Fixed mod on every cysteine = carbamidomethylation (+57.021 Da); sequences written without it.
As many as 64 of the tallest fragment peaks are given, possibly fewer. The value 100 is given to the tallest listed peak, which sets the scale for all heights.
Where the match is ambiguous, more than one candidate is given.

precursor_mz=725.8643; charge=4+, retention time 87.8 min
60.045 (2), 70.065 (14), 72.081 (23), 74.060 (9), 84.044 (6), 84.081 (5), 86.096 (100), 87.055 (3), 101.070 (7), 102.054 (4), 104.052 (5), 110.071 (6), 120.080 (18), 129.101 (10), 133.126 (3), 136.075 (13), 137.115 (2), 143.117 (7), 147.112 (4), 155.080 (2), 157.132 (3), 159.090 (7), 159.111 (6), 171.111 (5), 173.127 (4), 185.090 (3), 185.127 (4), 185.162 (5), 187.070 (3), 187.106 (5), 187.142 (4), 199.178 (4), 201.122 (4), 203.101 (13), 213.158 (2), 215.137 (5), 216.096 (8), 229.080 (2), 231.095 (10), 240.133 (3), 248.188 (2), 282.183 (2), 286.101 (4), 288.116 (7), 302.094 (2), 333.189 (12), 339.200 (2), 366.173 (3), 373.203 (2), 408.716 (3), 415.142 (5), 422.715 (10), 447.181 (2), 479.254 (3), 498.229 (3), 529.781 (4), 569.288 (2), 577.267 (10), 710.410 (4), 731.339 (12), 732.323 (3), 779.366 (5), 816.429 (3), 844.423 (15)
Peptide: AFRSDPGLLTNTMDVFVKEPSFDWK
Confidence: 90%
Modified residues: none; Theoretical neutral mass: 2899.4215 Da; Bonds covered: 8 of 24; From protein: DNA-dependent protein kinase catalytic subunit (PRKDC, P78527); Residues whose order the peaks leave open: A1-D5, P6-G7, N11-E19, P20-D23
Peak labels: 86.096 (imm. L/I) | 72.081 (imm. V) | 120.080 (imm. F) | 844.423 (b8) | 70.065 (imm. P) | 333.189 (y2) | 731.339 (b7) | 577.267 (b5) | 129.101 (y1-H2O) | 422.715 (b8²⁺) | 74.060 (y1²⁺) | 216.096 (y3-NH3²⁺) | 143.117 (int. GL-CO) | 159.090 (imm. W) | 84.044 (imm. E-H2O) | 104.052 (imm. M) | 171.111 (int. GL) | 779.366 (y6) | 215.137 (int. LT) | 84.081 (imm. K-NH3) | 102.054 (imm. E) | 147.112 (y1) | 187.142 (int. LT-CO) | 529.781 (b10²⁺) | 366.173 (b7²⁺) | 479.254 (b9²⁺) | 87.055 (imm. N) | 816.429 (a8) | 185.090 (int. PS) | 60.045 (imm. S) | 155.080 (int. PG) | 447.181 (int. PSFD)

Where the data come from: Sample: Homo sapiens. Experimental condition: strain: U2OS; material: cells; method: SILAC labelling, Q Exactive. The protease here was trypsin. Fragmentation: HCD.